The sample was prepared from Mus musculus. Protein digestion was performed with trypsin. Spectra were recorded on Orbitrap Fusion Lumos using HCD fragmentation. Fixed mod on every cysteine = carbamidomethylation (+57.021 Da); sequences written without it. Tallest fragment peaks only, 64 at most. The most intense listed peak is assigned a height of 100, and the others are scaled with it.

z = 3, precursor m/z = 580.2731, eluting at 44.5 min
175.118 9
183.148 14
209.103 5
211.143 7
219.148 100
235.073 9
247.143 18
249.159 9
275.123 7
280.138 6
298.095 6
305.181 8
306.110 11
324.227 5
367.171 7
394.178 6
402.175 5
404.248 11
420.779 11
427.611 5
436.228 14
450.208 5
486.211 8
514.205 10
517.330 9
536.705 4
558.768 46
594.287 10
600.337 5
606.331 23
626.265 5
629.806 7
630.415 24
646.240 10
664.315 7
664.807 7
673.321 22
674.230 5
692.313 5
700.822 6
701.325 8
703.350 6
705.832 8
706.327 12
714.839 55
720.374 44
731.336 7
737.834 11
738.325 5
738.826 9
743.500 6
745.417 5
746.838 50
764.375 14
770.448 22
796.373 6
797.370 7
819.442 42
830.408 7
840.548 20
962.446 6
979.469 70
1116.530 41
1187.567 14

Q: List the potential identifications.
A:
- FVM[+15.9949]SAAHCVNGLNFR (confidence 99%)

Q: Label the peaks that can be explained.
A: 175.118 y1, 209.103 internal-AH, 219.148 a2, 235.073 internal-M[+15.9949]S, 247.143 b2, 280.138 internal-AAH, 298.095 internal-HC, 306.110 internal-M[+15.9949]SA, 367.171 internal-SAAH, 394.178 b3, 436.228 y3, 558.768 y9²⁺, 594.287 y10²⁺, 606.331 y5, 629.806 y11²⁺, 664.315 y12-H2O²⁺, 664.807 y12-NH3²⁺, 673.321 y12²⁺, 703.350 y6-NH3, 714.839 y13-CH4SO²⁺, 720.374 y6, 737.834 y13-H2O²⁺, 738.325 y13-NH3²⁺, 746.838 y13²⁺, 764.375 y14-CH4SO²⁺, 796.373 y14²⁺, 819.442 y7, 962.446 y8-NH3, 979.469 y8, 1116.530 y9, 1187.567 y10

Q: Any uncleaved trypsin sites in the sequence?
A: Missed sites: 0.

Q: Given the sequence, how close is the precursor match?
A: The deviation from the calculated m/z of 580.2766 is -6.0 ppm.